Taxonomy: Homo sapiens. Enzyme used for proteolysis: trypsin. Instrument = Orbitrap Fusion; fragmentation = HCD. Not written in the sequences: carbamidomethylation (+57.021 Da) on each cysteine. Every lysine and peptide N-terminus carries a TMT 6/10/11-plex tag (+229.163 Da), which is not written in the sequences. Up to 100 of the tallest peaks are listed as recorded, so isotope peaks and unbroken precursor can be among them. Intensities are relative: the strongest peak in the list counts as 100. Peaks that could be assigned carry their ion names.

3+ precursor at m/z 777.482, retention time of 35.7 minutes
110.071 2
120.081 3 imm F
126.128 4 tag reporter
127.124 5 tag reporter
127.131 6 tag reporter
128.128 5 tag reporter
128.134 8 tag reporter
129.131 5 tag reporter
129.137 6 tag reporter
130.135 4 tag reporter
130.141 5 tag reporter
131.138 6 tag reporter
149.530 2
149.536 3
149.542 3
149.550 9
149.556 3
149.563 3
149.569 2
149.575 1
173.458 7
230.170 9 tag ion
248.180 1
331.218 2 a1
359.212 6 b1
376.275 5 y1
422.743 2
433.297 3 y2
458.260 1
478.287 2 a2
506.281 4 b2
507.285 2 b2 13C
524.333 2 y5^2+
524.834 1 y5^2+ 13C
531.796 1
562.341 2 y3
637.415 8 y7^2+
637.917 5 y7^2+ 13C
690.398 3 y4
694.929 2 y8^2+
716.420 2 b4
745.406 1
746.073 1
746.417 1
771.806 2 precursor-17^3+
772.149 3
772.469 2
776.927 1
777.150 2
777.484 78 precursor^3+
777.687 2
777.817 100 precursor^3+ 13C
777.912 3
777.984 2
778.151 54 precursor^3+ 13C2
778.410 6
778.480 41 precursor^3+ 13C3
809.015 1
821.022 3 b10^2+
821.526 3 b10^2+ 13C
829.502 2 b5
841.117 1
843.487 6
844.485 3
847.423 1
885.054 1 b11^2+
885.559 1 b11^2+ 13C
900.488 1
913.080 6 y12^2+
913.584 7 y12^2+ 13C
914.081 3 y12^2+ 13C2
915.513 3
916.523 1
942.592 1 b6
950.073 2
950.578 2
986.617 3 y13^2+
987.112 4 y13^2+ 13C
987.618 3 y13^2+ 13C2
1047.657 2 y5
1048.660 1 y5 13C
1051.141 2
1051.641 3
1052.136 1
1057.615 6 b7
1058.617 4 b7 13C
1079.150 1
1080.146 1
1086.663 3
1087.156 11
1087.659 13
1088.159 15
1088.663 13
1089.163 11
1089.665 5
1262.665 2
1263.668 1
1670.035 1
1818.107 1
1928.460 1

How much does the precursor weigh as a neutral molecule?
By the relation M = (m/z − 1.00728) × 3, M is 2329.424 Da.

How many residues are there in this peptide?
Residue count: 14.

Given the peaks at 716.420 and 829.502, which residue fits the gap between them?
Difference 113.082, in line with leucine or isoleucine (L/I) (residue mass 113.084).

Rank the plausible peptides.
EFPLLLDIIKQEGK (confidence 99%)
Looks chimeric with: TIDWVAFAEIIPQNQK, 3+, precursor 777.78. Ions: b4 745.406, y5 843.487, b6 915.513, b9 1262.665